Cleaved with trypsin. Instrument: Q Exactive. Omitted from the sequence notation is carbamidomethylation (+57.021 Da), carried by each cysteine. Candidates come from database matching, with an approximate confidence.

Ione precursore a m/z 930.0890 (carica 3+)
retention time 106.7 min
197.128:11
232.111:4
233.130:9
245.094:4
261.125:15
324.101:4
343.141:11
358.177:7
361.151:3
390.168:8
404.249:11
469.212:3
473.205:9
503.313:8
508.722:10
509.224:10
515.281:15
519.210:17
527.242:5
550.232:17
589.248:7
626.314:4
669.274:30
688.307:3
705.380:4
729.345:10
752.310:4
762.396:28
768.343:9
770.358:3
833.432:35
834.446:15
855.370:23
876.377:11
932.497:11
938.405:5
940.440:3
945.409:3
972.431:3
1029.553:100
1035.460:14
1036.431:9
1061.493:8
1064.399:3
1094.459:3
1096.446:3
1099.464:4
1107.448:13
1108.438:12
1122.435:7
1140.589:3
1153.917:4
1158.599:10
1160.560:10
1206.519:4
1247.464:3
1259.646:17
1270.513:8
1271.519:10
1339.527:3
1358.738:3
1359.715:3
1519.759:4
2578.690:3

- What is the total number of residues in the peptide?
  25 residues long.

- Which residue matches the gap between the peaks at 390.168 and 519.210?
  Gap of 129.042 observed, consistent with residue mass 129.043 for glutamate (E).

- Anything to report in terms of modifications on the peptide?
  Yes, report oxidation on M1 and oxidation on M7.

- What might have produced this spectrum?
  M[+15.9949]LEEPLM[+15.9949]CAYCVTEPVAGSDVSGIK
Probability: 99%

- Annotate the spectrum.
  197.128 -> b2-CH4SO; 233.130 -> a2; 261.125 -> b2; 324.101 -> int. YC; 343.141 -> int. CVT-H2O; 358.177 -> int. PLM[+15.9949]; 361.151 -> int. CVT; 390.168 -> b3; 404.249 -> y4; 503.313 -> y5; 515.281 -> y11^2; 519.210 -> b4; 527.242 -> int. PVAGSD; 589.248 -> int. PLM[+15.9949]CA; 705.380 -> y7; 729.345 -> b6; 752.310 -> int. PLM[+15.9949]CAY; 762.396 -> y8; 833.432 -> y9; 876.377 -> b7; 932.497 -> y10; 1029.553 -> y11; 1107.448 -> b9; 1140.589 -> y12-H2O; 1158.599 -> y12; 1206.519 -> b10-CH4SO; 1259.646 -> y13; 1270.513 -> b10; 1271.519 -> b10 iso1

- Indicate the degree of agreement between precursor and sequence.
  The error is -0.8 ppm, given a calculated m/z of 930.0898.

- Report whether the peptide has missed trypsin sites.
  There are none.

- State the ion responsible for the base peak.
  The m/z 1029.553 peak is y11, meaning the last 11 residues (PVAGSDVSGIK), charge 1+.